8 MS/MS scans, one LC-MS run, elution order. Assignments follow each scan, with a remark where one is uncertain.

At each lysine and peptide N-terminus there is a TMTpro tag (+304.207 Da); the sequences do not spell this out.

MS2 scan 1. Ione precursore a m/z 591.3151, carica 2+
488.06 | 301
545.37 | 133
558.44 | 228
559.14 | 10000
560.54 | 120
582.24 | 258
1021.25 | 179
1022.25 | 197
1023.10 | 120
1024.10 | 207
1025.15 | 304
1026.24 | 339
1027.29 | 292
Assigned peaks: y4 at 488.06; precursor-H2O²⁺ at 582.24
What it could be:
1. M(ox)LEQGQR [60%]

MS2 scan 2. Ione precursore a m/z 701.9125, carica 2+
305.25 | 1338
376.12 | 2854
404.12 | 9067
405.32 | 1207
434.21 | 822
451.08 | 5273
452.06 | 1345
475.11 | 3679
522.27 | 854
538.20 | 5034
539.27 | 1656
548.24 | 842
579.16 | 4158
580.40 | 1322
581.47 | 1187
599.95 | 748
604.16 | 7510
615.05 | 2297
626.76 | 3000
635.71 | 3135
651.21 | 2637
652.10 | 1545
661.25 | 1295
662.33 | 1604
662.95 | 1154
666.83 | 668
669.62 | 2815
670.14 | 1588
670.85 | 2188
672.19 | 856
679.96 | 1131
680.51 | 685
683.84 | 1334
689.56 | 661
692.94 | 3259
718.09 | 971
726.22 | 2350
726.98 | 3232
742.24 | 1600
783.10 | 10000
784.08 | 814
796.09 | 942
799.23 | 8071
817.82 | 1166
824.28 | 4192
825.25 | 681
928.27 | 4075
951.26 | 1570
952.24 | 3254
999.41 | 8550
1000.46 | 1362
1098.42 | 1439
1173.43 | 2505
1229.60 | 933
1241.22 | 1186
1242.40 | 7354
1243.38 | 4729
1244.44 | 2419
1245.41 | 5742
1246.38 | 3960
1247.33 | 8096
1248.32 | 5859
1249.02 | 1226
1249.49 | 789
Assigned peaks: y1 at 451.08; y2 at 522.27; y3 at 579.16; y4 at 742.24; y5 at 799.23; y6 at 928.27; y7 at 999.41; b1 at 404.12; b2 at 475.11; b3 at 604.16; b4 at 661.25; b5 at 824.28; b7 at 952.24; a1 at 376.12; precursor-H2O²⁺ at 692.94; b1 iso1 at 405.32; y1 iso1 at 452.06; b5 iso1 at 825.25; y7 iso1 at 1000.46
What it could be:
1. VAEGYGAK [99%]
Precursor error: -0.6 ppm; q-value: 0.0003; Stretches of unproven order: none

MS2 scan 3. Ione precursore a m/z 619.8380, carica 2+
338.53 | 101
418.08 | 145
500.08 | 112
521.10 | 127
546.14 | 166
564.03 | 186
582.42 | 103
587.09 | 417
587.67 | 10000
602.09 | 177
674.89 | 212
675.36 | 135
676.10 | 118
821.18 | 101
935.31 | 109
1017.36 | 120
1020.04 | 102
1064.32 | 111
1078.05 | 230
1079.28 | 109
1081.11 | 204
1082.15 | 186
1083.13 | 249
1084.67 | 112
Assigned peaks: b5 at 935.31
What it could be:
1. IQELM(ox)ER [90%]
Precursor error: -3.8 ppm; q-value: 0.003; Stretches of unproven order: I1-M5, E6-R7

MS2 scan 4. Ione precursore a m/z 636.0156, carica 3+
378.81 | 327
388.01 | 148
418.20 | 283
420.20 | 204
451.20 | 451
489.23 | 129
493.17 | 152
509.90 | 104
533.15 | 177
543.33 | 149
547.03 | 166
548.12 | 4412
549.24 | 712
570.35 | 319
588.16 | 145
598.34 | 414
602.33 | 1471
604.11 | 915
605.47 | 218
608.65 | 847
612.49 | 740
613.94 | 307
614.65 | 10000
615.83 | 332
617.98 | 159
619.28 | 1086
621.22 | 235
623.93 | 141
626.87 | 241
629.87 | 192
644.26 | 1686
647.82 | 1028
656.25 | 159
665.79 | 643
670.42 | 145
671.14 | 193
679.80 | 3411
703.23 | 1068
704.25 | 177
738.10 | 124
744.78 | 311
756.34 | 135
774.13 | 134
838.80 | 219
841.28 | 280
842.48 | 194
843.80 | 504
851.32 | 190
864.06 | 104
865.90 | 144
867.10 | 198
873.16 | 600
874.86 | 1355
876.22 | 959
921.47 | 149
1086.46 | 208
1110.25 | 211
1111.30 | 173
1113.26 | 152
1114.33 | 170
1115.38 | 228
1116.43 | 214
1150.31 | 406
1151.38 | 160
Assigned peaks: y1 at 451.20; y2 at 548.12; y3 at 619.28; y9²⁺ at 602.33; y12²⁺ at 744.78; b1 at 418.20; b4 at 703.23; b9 at 1150.31; b10²⁺ at 644.26; b11²⁺ at 679.80; y8-NH3 at 1115.38; b3-H2O at 570.35; y2 iso1 at 549.24; b4 iso1 at 704.25; b9 iso1 at 1151.38
What it could be:
1. IAVDAM(ox)GGDHAPK [99%]
Precursor error: -1.3 ppm; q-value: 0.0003; Stretches of unproven order: A2-D4, A5-D9

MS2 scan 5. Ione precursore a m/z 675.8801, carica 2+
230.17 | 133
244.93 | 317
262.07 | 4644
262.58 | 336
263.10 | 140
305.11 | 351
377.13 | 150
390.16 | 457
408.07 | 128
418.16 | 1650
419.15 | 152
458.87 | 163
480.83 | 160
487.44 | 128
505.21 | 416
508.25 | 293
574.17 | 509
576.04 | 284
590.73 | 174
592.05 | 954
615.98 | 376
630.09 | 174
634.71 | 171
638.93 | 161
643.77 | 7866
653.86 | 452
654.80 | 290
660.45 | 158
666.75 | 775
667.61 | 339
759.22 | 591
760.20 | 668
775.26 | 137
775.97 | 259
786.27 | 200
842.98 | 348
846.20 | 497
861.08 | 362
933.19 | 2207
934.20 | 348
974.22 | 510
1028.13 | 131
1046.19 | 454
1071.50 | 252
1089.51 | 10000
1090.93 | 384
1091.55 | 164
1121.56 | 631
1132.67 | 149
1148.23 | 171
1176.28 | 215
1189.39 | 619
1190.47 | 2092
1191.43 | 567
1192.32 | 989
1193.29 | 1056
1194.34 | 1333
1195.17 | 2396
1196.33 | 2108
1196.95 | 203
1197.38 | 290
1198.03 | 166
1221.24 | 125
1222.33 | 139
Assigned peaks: y8 at 933.19; b1 at 418.16; a1 at 390.16; precursor-H2O²⁺ at 666.75; b1 iso1 at 419.15; y8 iso1 at 934.20
What it could be:
1. LSEIVESNR [60%]

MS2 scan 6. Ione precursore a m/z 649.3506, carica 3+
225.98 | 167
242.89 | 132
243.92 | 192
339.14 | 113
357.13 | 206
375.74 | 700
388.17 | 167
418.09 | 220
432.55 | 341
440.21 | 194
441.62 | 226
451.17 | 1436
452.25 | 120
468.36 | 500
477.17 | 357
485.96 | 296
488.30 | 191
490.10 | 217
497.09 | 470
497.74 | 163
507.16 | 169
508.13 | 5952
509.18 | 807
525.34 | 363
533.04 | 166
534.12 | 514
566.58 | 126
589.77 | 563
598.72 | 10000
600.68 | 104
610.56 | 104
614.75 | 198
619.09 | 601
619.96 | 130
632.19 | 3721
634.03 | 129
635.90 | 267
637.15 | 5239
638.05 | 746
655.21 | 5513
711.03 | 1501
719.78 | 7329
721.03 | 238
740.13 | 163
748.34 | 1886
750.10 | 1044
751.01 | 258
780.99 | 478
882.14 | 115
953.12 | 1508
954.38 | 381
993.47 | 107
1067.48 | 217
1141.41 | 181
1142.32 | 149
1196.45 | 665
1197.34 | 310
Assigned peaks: y1 at 451.17; y2 at 508.13; y3 at 637.15; y4 at 750.10; y4²⁺ at 375.74; y6²⁺ at 497.09; b1 at 418.09; b6 at 953.12; b6²⁺ at 477.17; b7 at 1067.48; b7²⁺ at 534.12; b8 at 1196.45; b8²⁺ at 598.72; b9²⁺ at 655.21; b10²⁺ at 719.78; b11²⁺ at 748.34; y2-H2O at 490.10; y3-H2O at 619.09; b8-H2O²⁺ at 589.77; b10-H2O²⁺ or b10-NH3²⁺ at 711.03; y1 iso1 at 452.25; y2 iso1 at 509.18; y3-H2O iso1 at 619.96; y3 iso1 at 638.05; y4 iso1 at 751.01; b8 iso1 at 1197.34
What it could be:
1. LDTM(ox)TANEIEGK [99%]
Precursor error: -1.2 ppm; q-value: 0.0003; Stretches of unproven order: D2-A6

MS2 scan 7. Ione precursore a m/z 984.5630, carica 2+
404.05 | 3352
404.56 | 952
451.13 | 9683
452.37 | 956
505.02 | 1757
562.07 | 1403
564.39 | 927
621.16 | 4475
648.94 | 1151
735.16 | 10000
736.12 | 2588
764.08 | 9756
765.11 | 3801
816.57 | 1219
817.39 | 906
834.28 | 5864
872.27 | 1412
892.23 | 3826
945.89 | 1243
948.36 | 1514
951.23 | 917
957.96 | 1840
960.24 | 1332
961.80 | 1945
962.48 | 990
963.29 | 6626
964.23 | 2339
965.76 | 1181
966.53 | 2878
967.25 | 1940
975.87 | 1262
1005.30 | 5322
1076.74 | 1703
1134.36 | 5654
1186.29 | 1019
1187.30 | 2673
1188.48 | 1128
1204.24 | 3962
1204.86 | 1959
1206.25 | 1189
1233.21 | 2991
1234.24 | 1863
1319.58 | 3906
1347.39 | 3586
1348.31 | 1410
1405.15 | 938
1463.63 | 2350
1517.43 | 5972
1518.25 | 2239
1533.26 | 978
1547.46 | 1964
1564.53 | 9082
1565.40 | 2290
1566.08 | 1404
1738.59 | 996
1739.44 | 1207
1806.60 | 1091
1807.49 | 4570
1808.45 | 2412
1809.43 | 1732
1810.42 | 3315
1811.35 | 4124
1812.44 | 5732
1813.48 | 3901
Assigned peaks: y1 at 451.13; y3 at 621.16; y4 at 735.16; y5 at 834.28; y6 at 963.29; y9 at 1319.58; y11 at 1463.63; y12 at 1564.53; b1 at 404.05; b2 at 505.02; b3 at 562.07; b5 at 764.08; b6 at 892.23; b7 at 1005.30; b8 at 1134.36; b10 at 1347.39; b12 at 1517.43; b5 iso1 at 765.11; y6 iso1 at 964.23; b10 iso1 at 1348.31; b12 iso1 at 1518.25; y12 iso1 at 1565.40
What it could be:
1. VTGSDQIEVNGLK [99%]
Precursor error: -3.6 ppm; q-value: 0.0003; Stretches of unproven order: G11-L12

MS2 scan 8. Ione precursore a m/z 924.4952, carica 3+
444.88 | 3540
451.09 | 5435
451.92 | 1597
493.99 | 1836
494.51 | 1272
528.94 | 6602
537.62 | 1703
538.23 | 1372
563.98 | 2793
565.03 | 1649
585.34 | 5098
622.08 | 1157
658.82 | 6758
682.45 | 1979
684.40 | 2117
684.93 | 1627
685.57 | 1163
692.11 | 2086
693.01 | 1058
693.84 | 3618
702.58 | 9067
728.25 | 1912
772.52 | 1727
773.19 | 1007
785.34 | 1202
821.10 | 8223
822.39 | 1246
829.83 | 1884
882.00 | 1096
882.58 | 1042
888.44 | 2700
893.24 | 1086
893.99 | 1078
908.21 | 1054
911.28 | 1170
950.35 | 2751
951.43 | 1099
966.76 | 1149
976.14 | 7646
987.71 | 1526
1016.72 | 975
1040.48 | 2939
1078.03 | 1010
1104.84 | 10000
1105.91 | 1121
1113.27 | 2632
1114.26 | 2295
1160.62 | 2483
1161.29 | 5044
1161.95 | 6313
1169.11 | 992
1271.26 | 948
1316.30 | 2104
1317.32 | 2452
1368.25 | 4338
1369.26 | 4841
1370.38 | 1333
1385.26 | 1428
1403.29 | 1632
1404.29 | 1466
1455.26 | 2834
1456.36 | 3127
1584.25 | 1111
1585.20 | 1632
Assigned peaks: y1 at 451.09; y2 at 563.98; y3 at 692.11; y4 at 821.10; y5 at 950.35; y6 at 1113.27; y8 at 1271.26; y9 at 1368.25; y9²⁺ at 684.93; y10²⁺ at 728.25; y13²⁺ at 893.24; b3 at 622.08; b5²⁺ at 444.88; b6²⁺ at 493.99; b7²⁺ at 537.62; b9 at 1316.30; b9²⁺ at 658.82; b10 at 1403.29; b10²⁺ at 702.58; b13²⁺ at 829.83; b14²⁺ at 911.28; b15²⁺ at 976.14; b16²⁺ at 1040.48; b17²⁺ at 1104.84; b18²⁺ at 1161.29; b12-H2O²⁺ at 785.34; b15-H2O²⁺ at 966.76; y3 iso1 at 693.01; y5 iso1 at 951.43; y6 iso1 at 1114.26; b10 iso1 at 1404.29
What it could be:
1. FLGHEVSIESPSAYEEQLK [99%]
Precursor error: -1.3 ppm; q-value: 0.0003; Stretches of unproven order: F1-G3, H4-E5, I8-E9, S12-A13

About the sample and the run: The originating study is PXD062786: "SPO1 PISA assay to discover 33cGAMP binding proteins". This sample is of Bacillus phage SPO1 origin. The study asks which proteins in Bacillus phage SPO1-infected cell lysate bind the bacterial immune signal 3′3′-cGAMP, as part of discovering the anti-CBASS protein Acb4. Lysates were incubated with buffer, 3′3′-cGAMP or 3′3′-cGG, heated across a temperature gradient, and the soluble proteins were compared by TMT-multiplexed proteome integral solubility alteration (PISA) proteomics. Infected lysate plus ligand (200 µM) heated 48–58 °C; soluble fraction reduced, alkylated, precipitated, trypsin/LysC digested, TMTpro 16-plex labelled, pooled, high-pH fractionated (6); Orbitrap Eclipse with FAIMS, 180-min nanoLC, SPS-MS3 quantification. Sample conditions: material: phage-infected cell lysate; extract: soluble protein after heat treatment (PISA); multiplexed conditions: buffer control, 3′3′-cGAMP 200 µM, 3′3′-cGG 200 µM; heat gradient 48–58 °C. Protein cleavage by trypsin. Spectra were recorded on Orbitrap Eclipse using CID fragmentation. Fragment m/z values are accurate only to about 0.5.